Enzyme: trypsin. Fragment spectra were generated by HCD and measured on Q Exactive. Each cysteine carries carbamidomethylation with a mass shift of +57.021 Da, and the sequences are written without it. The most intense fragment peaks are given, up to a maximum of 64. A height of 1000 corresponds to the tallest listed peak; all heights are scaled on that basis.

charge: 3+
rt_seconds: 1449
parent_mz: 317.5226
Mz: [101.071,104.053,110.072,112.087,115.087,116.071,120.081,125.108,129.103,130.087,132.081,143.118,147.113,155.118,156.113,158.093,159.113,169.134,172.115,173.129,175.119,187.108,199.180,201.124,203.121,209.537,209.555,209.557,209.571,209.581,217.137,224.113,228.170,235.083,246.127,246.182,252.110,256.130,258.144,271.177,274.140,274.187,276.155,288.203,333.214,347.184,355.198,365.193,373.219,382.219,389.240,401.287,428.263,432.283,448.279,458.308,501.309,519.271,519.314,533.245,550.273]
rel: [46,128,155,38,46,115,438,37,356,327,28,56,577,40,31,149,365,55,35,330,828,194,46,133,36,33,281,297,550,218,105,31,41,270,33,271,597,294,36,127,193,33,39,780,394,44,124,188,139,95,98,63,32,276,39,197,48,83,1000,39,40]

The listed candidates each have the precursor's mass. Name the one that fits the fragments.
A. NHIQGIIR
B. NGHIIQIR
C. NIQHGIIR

Answer: A
For the b and y ions, the match counts are 7 for A, 2 for B and 5 for C.

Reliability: 0.99
Interpreted peaks:
immonium Q: 101.071
immonium H: 110.072
immonium R-NH3: 112.087
y_1-NH3+: 158.093
y_1+: 175.119
a_2+: 224.113
b_2-NH3+: 235.083
b_2+: 252.110
y_2-NH3+: 271.177
y_2+: 288.203
b_3-H2O+: 347.184
b_3+: 365.193
y_3+: 401.287
y_4+: 458.308
b_5-NH3+: 533.245
b_5+: 550.273